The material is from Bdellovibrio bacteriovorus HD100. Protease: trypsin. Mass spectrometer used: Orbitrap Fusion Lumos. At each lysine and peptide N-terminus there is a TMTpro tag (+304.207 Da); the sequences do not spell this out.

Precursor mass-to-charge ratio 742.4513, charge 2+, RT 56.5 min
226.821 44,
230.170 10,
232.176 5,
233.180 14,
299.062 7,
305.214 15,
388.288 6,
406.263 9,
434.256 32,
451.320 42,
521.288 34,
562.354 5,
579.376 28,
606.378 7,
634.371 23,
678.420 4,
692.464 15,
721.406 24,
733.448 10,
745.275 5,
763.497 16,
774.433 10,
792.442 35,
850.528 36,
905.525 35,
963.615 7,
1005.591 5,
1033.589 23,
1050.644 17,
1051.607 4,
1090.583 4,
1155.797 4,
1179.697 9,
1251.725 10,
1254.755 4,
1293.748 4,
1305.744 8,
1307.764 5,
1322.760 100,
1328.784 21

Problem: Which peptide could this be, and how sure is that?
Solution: ESISALQK
Confidence: 99%

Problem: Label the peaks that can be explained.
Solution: 451.320 = y1 | 850.528 = y5 | 905.525 = b6 | 792.442 = b5 | 521.288 = b2 | 434.256 = b1 | 579.376 = y2 | 721.406 = b4 | 634.371 = b3 | 1033.589 = b7 | 1050.644 = y7 | 763.497 = y4 | 305.214 = intact tag | 692.464 = y3 | 774.433 = b5-H2O | 733.448 = precursor-H2O 2+ | 406.263 = a1 | 606.378 = a3 | 963.615 = y6 | 1005.591 = a7 | 562.354 = y2-NH3